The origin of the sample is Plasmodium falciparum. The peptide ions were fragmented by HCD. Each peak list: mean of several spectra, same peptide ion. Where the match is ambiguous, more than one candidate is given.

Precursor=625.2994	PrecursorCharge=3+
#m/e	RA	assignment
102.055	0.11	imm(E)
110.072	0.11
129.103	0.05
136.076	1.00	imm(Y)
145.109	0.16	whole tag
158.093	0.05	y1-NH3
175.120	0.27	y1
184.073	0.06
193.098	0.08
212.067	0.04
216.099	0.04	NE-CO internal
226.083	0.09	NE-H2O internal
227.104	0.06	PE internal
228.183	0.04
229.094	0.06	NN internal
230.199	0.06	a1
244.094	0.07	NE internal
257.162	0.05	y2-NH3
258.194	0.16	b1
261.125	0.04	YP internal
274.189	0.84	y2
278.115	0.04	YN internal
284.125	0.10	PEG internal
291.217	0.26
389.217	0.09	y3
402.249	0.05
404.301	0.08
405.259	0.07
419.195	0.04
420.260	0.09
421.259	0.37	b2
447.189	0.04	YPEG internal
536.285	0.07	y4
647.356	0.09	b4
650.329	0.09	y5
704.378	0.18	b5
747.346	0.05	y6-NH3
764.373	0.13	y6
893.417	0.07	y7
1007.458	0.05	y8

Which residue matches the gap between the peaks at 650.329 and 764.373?
A gap of 114.044 fits asparagine (N), residue mass 114.043.

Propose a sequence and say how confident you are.
[iTRAQ4plex]-LYPEGYNENNFDVR
Est. probability: 99%

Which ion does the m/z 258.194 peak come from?
That peak, m/z 258.194, is b1: the first residue (L), charge 1+.

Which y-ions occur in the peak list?
y1, y2, y3, y4, y5, y6, y7 and y8.